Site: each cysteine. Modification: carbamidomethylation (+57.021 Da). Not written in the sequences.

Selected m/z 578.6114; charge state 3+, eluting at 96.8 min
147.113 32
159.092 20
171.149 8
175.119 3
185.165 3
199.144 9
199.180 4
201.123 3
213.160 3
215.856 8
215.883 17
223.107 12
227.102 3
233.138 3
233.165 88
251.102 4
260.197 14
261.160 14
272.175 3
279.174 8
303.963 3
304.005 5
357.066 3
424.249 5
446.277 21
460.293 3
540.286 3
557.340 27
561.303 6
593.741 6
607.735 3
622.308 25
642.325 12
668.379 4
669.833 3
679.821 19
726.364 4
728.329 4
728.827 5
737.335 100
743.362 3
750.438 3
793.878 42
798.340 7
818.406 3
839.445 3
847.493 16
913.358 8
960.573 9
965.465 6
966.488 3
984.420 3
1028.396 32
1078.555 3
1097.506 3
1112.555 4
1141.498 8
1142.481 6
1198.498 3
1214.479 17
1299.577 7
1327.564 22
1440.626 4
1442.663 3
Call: FLDDYSRFEDWLK, 0.99
Calculated monoisotopic mass: 1732.8097 Da; Mass error: +1.5 ppm; Backbone bonds with an ion: 8 of 12; Precursor neutral mass: 1732.812 Da
Peak identities:
* 147.113 = y1
* 159.092 = immonium W
* 223.107 = YS-CO internal
* 233.165 = a2
* 251.102 = YS internal
* 260.197 = y2
* 261.160 = b2
* 446.277 = y3
* 561.303 = y4
* 622.308 = y9++
* 679.821 = y10++
* 728.329 = y11-H2O++
* 728.827 = y11-H2O++ isotope
* 737.335 = y11++
* 793.878 = y12++

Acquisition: Biological source: Bos taurus. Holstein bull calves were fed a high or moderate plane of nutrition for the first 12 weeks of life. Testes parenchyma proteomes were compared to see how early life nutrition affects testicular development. Protease for the digest: trypsin. Acquired on Q Exactive with HCD.